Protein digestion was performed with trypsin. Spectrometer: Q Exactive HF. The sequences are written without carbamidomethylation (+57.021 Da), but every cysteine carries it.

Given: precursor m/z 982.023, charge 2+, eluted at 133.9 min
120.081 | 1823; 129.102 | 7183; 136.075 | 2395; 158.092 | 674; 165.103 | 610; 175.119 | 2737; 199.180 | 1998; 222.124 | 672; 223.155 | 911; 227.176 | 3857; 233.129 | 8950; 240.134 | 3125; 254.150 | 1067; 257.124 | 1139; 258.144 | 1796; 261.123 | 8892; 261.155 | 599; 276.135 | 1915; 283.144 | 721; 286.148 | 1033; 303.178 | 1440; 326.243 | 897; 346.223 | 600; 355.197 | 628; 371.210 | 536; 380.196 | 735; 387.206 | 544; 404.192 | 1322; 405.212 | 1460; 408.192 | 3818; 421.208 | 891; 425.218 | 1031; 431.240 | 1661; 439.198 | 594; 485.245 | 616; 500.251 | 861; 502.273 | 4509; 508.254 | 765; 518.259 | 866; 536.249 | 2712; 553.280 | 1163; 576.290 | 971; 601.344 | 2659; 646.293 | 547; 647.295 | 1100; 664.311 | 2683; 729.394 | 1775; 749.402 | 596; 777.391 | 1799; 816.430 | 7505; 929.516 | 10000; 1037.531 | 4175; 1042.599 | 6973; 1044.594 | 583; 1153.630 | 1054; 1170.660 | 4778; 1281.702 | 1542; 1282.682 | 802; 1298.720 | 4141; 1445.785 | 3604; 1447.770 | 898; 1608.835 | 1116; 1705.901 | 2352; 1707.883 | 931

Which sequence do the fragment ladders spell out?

From precursor m/z 982.023 and charge 2+, the neutral mass comes to 1962.031 Da.

y ladder from the C-terminus, baseline water + proton = 19.018:
y1 175.119: +156.101 = R
y2 303.178: +128.059 = Q
y3 431.240: +128.062 = Q
y4 502.273: +71.033 = A
y5 601.344: +99.071 = V
y6 729.394: +128.050 = Q
y7 816.430: +87.036 = S
y8 929.516: +113.086 = L/I
y9 1042.599: +113.083 = L/I
y10 1170.660: +128.061 = Q
y11 1298.720: +128.060 = Q
y12 1445.785: +147.065 = F
y13 1608.835: +163.050 = Y
y14 1705.901: +97.066 = P
Spacing between the final y ion and MH+: 257.14 = a gap, perhaps E + K, or R + T

b series read N-terminus first; origin at a proton (1.007):
b2 258.144: +257.137 = a gap, perhaps E + K, or R + T
b3 355.197: +97.053 = P
b4 518.259: +163.062 = Y

From these steps alone: [gap 257.137]PYFQQLLSQVAQQR. L stands for leucine or isoleucine, which have the same mass.

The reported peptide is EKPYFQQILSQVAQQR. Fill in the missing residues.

EK accounts for the 257.137 gap (calc. 257.138).
Whole peptide: calculated 1962.032 Da, measured 1962.031.

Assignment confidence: 99%
Identified fragments:
120.081 imm. F
136.075 imm. Y
158.092 y1-NH3
175.119 y1
199.180 IL-CO internal
227.176 IL internal
233.129 PY-CO internal
240.134 b2-H2O
257.124 QQ internal
258.144 b2
261.123 PY internal
276.135 FQ internal
286.148 y2-NH3
303.178 y2
355.197 b3
404.192 FQQ internal
408.192 PYF internal
431.240 y3
439.198 YFQ internal
485.245 y4-NH3
500.251 b4-H2O
502.273 y4
518.259 b4
536.249 PYFQ internal
601.344 y5
664.311 PYFQQ internal
729.394 y6
777.391 PYFQQI internal
816.430 y7
929.516 y8
1042.599 y9
1153.630 y10-NH3
1170.660 y10
1281.702 y11-NH3
1298.720 y11
1445.785 y12
1608.835 y13
1705.901 y14